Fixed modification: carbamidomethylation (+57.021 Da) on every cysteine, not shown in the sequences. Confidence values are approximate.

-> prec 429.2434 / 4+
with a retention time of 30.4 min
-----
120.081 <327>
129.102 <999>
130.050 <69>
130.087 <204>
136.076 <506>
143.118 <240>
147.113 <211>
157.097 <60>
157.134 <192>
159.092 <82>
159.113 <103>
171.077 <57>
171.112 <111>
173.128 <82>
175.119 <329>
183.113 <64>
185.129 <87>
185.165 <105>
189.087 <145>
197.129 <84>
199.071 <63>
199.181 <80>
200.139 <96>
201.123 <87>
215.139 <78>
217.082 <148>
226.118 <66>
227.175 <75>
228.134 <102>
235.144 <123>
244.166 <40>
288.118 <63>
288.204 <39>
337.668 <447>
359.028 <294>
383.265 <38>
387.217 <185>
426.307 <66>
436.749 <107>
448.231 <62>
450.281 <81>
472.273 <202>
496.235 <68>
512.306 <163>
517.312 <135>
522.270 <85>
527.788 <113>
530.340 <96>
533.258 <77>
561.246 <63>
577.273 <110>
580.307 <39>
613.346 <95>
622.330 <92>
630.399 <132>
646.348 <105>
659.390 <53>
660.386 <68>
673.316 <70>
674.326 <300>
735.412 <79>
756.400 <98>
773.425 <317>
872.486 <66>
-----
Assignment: AKLLESEAVNENLRK (99%)
Chemical formula: C73H128N22O25; Theoretical neutral mass: 1712.9421 Da; Cleavages seen: 9 of 14; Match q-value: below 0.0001; Precursor neutral mass: 1712.944 Da
Labelled peaks: 129.102 y1-H2O, 773.425 y6, 147.113 y1, 130.087 y1-NH3, 472.273 y8²⁺, 387.217 y6²⁺, 527.788 y9-H2O²⁺, 436.749 y7²⁺, 756.400 y6-NH3, 530.340 y4, 200.139 b2, 872.486 y7, 426.307 b4, 183.113 b2-NH3, 288.118 int. SEA, 659.390 y5, 580.307 y10²⁺

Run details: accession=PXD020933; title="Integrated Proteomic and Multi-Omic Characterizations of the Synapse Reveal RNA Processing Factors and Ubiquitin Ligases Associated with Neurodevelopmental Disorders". Species in the dataset: Homo sapiens and Mus musculus. Recorded for this sample: strain: hiPSC-derived induced neurons; material: induced neurons; time: 3 weeks; extract: postsynaptic density fraction. Proteins were cut into peptides with trypsin. Instrument: Q Exactive, HCD.